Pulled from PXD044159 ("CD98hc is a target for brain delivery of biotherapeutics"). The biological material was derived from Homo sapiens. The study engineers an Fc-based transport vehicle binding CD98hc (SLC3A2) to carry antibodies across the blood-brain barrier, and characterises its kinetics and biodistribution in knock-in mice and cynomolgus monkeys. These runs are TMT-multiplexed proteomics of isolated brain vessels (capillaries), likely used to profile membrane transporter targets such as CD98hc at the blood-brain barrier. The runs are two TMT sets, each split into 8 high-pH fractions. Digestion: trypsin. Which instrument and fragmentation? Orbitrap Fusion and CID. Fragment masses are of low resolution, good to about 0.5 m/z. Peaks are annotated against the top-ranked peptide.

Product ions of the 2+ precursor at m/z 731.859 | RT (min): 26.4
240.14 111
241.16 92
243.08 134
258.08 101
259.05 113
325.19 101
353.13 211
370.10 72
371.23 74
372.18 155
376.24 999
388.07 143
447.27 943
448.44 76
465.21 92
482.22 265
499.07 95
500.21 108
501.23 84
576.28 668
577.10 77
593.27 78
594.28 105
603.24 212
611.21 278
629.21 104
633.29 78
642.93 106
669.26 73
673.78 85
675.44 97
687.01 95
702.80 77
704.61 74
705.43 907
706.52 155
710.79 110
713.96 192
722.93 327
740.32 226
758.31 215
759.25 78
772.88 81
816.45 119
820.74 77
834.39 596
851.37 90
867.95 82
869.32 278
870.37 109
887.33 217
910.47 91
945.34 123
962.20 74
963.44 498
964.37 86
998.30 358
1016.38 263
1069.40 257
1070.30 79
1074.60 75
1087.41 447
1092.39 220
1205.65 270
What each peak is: 376.24 -> y1, 447.27 -> y2, 705.43 -> y4, 576.28 -> y3, 834.39 -> y5, 963.44 -> y6, 1087.41 -> b9, 998.30 -> b8-18, 722.93 -> prec-18^2, 869.32 -> b7-18, 611.21 -> b5-18, 1205.65 -> y8, 482.22 -> b4-18, 1016.38 -> b8, 1069.40 -> b9-18, 740.32 -> b6-18, 1092.39 -> y7, 887.33 -> b7, 758.31 -> b6, 603.24 -> y8^2, 353.13 -> b3-18, 706.52 -> y4 13C, 240.14 -> b2-18, 870.37 -> b7-18 13C, 500.21 -> b4, 629.21 -> b5, 258.08 -> b2, 964.37 -> y6 13C, 759.25 -> b6 13C, 577.10 -> y3 13C, 448.44 -> y2 13C, 1074.60 -> y7-18, 371.23 -> b3
Rank 1: EQLEEEEEAK(tmt)
Estimated probability: 0.99
Mods: a TMT 6/10/11-plex tag on K10
Calculated mass: 1461.7038 Da
Explained intensity: 76%
Cleavages seen: 8 of 9
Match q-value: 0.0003